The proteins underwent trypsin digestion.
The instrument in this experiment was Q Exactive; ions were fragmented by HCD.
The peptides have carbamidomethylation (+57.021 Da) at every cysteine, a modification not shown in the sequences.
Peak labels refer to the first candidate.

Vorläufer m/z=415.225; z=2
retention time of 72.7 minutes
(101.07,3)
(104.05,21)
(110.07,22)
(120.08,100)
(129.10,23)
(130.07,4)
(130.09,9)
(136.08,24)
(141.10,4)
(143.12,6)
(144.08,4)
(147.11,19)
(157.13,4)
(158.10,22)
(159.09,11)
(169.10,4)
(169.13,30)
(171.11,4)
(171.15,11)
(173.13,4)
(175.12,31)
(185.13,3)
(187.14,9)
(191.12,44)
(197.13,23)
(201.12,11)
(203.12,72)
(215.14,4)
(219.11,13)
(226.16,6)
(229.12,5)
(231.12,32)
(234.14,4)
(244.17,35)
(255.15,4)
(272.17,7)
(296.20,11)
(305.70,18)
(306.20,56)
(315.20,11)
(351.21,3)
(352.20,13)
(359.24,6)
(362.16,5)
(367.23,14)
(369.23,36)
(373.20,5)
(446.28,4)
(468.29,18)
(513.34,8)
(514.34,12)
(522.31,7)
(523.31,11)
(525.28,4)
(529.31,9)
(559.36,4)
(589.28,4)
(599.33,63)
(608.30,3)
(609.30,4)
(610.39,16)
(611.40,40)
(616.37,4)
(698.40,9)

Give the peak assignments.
{"Imm-M": 104.05, "y_1": 175.12, "a_2": 203.12, "b_2": 231.12, "y_2-NH3": 255.15, "y_2": 272.17, "y_3-H2O": 351.21, "y_3-NH3": 352.20, "b_3": 362.16, "y_3": 369.23, "y_4": 468.29, "y_5": 599.33, "y_6": 698.40}

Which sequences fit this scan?
MVMVPPR
Posterior probability: 0.99

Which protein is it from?
Major vault protein (MVP, Q5ZMI4, Gallus gallus), residues 48 to 54 (shared; other genes: 1).